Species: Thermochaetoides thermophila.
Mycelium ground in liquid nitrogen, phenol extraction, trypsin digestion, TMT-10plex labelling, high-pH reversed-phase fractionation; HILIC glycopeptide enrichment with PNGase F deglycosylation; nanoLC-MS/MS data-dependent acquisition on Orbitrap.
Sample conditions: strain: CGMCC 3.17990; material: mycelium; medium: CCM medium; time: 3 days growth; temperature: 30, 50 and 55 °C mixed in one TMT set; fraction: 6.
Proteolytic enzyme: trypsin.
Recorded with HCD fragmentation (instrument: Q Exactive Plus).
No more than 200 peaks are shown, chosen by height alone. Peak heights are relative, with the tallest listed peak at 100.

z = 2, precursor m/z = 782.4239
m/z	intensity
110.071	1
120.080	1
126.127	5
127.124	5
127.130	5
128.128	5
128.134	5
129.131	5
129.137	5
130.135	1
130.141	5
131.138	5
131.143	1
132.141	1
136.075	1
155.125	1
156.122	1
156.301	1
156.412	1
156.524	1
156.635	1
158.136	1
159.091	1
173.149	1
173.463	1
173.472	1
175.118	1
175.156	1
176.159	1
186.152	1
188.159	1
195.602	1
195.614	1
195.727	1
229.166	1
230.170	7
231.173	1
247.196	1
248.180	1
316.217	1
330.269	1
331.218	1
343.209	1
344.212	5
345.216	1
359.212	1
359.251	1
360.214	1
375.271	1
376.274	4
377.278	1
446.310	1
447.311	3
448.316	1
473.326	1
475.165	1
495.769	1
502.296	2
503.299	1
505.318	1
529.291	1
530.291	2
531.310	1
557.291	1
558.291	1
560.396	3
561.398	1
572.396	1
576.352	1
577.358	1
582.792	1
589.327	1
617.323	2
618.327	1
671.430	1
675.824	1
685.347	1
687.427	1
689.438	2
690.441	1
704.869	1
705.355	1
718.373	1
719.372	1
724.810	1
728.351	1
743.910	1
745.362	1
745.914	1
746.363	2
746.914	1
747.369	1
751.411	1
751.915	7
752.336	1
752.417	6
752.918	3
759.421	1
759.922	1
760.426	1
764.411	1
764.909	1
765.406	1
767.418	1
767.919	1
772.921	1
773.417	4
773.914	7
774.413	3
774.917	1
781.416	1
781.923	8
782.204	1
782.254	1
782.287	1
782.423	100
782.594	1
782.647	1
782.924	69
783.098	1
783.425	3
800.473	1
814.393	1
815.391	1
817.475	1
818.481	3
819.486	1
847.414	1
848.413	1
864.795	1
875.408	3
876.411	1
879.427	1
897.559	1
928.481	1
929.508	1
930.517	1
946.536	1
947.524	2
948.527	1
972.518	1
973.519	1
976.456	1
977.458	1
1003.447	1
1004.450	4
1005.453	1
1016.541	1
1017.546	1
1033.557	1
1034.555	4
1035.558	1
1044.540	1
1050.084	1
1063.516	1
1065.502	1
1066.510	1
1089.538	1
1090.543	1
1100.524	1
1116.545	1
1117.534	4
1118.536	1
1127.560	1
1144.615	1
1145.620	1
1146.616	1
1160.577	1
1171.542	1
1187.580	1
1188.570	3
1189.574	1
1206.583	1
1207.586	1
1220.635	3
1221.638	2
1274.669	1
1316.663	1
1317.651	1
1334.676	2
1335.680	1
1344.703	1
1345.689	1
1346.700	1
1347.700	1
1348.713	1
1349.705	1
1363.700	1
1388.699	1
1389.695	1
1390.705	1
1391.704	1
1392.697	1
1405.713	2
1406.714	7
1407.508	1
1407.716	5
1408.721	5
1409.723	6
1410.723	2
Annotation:
y1 +K[TMT6plex] 376.274
y2 +A 447.311
y3 +L 560.396
y4 +E 689.438
y5 +E 818.481
y6 +E 947.524
y7 +S 1034.555
y8 +W 1220.635
b1 +[TMT6plex]-N 344.212
b2 +W 530.291
b3 +S 617.323
b4 +E 746.363
b5 +E 875.408
b6 +E 1004.450
b7 +L 1117.534
b8 +A 1188.570
y1-NH3 359.251
y4-H2O 671.430
y5-H2O 800.473
y6-H2O 929.508
y7-H2O 1016.541
b4-H2O 728.351
b8-NH3 1171.542
a1 316.217
a2 502.296
a3 589.327
a4 718.373
a5 847.414
a6 976.456
a7 1089.538
a8 1160.577
p-H2O²⁺ 773.417
p-NH3²⁺ 773.914
p²⁺ 782.423
int. SEEE 475.165
imm. W 159.091
whole tag 230.170
reporter 126.127
reporter 127.124
reporter 127.130
reporter 128.128
reporter 128.134
reporter 129.131
reporter 129.137
reporter 130.135
reporter 130.141
reporter 131.138
reporter 131.143
reporter M+1 132.141
whole tag M+1 231.173
b1 M+1 345.216
y1 M+1 377.278
y2 M+1 448.316
a2 M+1 503.299
y3 M+1 561.398
b3 M+1 618.327
y4 M+1 690.441
a4 M+1 719.372
b4 M+1 747.369
p-NH3²⁺ M+1 774.413
p-NH3²⁺ M+2 774.917
p²⁺ M+1 782.924
p²⁺ M+2 783.425
y5 M+1 819.486
a5 M+1 848.413
b5 M+1 876.411
y6-H2O M+1 930.517
y6 M+1 948.527
a6 M+1 977.458
b6 M+1 1005.453
y7-H2O M+1 1017.546
y7 M+1 1035.558
a7 M+1 1090.543
b7 M+1 1118.536
b8 M+1 1189.574
y8 M+1 1221.638
Top candidate: [TMT6plex]-NWSEEELAK[TMT6plex] (almost certain, 99%)
Mods: a TMT 6/10/11-plex tag on the N-terminus and a TMT 6/10/11-plex tag on K9; Protein match: Mitochondrial import inner membrane translocase subunit TIM50 (CTHT_0074700, G0SI68); Order not fixed by the main ion series: none